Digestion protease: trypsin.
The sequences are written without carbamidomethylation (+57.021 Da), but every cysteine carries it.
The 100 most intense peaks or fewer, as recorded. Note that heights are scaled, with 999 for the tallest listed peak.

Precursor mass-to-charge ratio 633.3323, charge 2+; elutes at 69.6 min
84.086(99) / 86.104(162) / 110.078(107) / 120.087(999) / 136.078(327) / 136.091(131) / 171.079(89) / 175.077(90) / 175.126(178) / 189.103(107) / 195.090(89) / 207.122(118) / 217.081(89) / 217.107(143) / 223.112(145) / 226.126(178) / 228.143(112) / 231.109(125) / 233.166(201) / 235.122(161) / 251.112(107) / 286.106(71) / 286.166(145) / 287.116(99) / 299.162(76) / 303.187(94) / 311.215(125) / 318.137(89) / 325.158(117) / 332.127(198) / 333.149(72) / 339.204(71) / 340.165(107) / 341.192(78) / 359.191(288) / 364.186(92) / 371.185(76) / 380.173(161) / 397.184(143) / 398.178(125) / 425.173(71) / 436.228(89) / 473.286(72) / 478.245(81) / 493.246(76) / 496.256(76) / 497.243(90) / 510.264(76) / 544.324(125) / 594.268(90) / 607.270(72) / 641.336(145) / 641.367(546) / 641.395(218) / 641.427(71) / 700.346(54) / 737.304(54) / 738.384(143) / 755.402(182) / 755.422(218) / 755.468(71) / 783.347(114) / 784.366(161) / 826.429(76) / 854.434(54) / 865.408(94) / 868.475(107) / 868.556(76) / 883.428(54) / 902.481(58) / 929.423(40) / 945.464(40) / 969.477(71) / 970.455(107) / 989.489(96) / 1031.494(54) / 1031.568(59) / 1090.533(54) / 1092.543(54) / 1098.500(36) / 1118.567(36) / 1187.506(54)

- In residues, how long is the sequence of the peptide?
  Peptide length = 12 residues.

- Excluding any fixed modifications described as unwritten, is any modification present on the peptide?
  Negative.

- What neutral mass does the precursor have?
  1264.650 Da; that is (m/z − 1.00728) times 2.

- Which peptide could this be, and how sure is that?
  FSYLNPAGIGAR [almost certain, 99%]

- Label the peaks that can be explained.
  y1 +R at 175.126; y3 +GA at 303.187; y5 +GI at 473.286; y6 +A at 544.324; y7 +P at 641.367; y8 +N at 755.422; y9 +L at 868.475; y10 +Y at 1031.568; y11 +S at 1118.567; b3 +FSY at 398.178; y2-18 at 228.143; y8-17 at 738.384; b3-18 at 380.173; b4-18 at 493.246; b5-18 at 607.270; b9-18 at 945.464; a2 at 207.122; internal PAGI at 339.204; internal NPAG at 340.165; internal SYL at 364.186; Y immonium at 136.078
Apparently also in the isolation window: DSFLFTSESVTEGHPDK (3+), giving y3 at 359.191; y4 at 496.256; y9 at 969.477; y10 at 1098.500